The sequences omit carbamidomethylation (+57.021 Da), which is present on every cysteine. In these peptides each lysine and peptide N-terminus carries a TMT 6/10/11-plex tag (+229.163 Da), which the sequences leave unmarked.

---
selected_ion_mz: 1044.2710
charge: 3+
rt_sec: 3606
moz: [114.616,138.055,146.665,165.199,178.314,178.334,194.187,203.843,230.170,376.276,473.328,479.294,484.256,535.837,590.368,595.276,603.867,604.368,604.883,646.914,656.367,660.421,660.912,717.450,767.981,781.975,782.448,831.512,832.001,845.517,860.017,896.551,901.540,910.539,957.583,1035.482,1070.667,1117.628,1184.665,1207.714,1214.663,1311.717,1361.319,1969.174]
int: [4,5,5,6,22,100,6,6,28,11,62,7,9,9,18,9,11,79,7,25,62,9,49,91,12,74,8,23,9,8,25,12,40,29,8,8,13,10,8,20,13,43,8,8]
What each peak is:
376.276: y1 +K
473.328: y2 +P
717.450: y4 +PF
845.517: y5 +Q
1117.628: y8 +TGN
1214.663: y9 +P
1311.717: y10 +P
656.367: y10²⁺
957.583: b6
479.294: b6²⁺
1070.667: b7 +L
535.837: b7²⁺
1207.714: b8 +H
604.368: b8²⁺
660.912: b9²⁺ +I
781.975: b11²⁺ +IE
831.512: b12²⁺ +V
860.017: b13²⁺ +G
910.539: b14²⁺ +T
901.540: b14-H2O²⁺
230.170: intact tag
Ranked matches:
1. GQAGGKLHIIEVGTPPTGNQPFPK | 0.99
Formula: C134[13C]12H235N34[15N]3O38
Monoisotopic mass: 3129.7907 Da
Precursor error: +0.1 ppm
Protein: Clathrin heavy chain 1 (CLTC, Q00610)
Neutral mass: 3129.791 Da
Residues whose order the peaks leave open: G1-K6, I10-E11, T17-N19, P21-F22

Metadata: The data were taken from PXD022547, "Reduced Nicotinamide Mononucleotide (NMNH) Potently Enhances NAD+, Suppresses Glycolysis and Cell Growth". Sample source (organism): Homo sapiens. Recorded for this sample: material: cultured cells. Enzymatic digestion was performed using trypsin. Instrument = Orbitrap Fusion Lumos; fragmentation = HCD.